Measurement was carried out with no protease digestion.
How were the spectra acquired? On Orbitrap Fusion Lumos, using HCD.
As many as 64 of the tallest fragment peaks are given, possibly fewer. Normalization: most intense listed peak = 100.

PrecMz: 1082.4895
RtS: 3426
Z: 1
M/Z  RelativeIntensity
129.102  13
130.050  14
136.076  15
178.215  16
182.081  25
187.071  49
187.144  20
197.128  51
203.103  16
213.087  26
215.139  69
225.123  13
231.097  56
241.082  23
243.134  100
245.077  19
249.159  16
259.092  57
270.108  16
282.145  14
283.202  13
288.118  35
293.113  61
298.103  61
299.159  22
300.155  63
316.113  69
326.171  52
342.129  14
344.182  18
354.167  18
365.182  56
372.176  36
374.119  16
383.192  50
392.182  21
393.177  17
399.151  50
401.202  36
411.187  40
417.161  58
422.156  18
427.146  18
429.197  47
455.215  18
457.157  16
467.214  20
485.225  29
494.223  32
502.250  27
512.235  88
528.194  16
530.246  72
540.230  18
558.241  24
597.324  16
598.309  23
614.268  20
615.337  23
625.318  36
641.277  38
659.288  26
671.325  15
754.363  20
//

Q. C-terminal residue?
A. Residue: tyrosine (Y).

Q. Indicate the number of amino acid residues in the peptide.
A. 9 residues long.

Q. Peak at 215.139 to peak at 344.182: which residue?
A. A gap of 129.043 fits glutamate (E), residue mass 129.043.

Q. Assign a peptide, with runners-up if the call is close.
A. LTEGELEEY [0.98]

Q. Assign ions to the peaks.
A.
ion	m/z
b(5)-H2O	512.235
b(5)	530.246
b(2)	215.139
int. EGE	316.113
int. GEL	300.155
int. EGE-H2O	298.103
y(2)-H2O	293.113
int. TEGE	417.161
b(4)-H2O	383.192
int. EGEL	429.197
b(4)	401.202
int. ELE	372.176
b(6)-H2O	625.318
int. TEG	288.118
a(5)	502.250
y(1)	182.081
b(7)-H2O	754.363
a(2)	187.144
y(3)-H2O	422.156
int. ELE-H2O	354.167
b(3)	344.182
int. TEG-H2O	270.108
Imm-Y	136.076
int. GEL-H2O	282.145

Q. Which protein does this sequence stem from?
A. Gamma-adducin (ADD3, Q9UEY8), residues 557 to 565.